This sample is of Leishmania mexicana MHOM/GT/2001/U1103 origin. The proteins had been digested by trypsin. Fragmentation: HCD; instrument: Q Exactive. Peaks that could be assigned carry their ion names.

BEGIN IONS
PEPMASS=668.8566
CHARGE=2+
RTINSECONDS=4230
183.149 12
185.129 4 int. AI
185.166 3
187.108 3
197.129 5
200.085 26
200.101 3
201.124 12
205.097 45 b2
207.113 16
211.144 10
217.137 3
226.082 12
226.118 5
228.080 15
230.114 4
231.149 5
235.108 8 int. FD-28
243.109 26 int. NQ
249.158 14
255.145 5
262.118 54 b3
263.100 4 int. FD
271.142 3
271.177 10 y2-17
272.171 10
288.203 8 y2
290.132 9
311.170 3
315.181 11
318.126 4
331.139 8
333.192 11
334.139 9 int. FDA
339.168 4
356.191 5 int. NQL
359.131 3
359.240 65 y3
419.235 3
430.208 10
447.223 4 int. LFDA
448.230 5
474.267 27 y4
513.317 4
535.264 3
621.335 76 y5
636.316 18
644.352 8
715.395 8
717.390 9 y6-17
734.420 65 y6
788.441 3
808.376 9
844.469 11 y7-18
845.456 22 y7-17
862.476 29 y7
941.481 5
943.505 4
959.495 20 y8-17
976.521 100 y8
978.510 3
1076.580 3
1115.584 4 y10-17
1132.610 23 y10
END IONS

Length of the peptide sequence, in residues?
Number of residues: 12.

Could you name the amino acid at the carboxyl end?
R (arginine).

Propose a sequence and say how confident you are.
#1 GFGVNQLFDAIR (confident, 99%)

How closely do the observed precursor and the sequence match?
m/z calculated: 668.8540. Resulting error: +3.8 ppm.